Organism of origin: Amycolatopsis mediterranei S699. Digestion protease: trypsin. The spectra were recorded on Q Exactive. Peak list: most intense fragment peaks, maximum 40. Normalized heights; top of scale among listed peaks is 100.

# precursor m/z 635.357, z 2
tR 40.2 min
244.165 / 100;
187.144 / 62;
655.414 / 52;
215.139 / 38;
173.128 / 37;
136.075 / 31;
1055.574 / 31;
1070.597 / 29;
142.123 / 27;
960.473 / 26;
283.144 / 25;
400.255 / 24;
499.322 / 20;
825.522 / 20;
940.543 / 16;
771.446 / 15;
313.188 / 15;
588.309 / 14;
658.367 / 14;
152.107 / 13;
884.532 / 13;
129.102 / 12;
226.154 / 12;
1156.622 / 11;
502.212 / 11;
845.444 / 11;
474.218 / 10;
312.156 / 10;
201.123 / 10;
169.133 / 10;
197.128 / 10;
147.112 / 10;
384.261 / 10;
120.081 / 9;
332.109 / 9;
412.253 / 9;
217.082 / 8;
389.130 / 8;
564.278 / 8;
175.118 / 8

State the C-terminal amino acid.
Lysine, written K.

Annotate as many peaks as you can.
129.102: y1-H2O
147.112: y1
187.144: a2
197.128: b2-H2O
215.139: b2
217.082: internal-TD
226.154: y2-H2O
244.165: y2
312.156: b3-H2O
313.188: internal-GVVG
332.109: internal-TDD
389.130: internal-TDDG
400.255: y4
474.218: a5
499.322: y5
502.212: b5
655.414: y7
825.522: y9
940.543: y10
1055.574: y11
1156.622: y12

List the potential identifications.
1) LTDDGIGVVGVPK: 99%
Likely interfering peptide: TVGELIQNQIR (2+, m/z 635.86): y1 175.118, b2 201.123, y5 658.367, y6 771.446, y7 884.532, y9 1070.597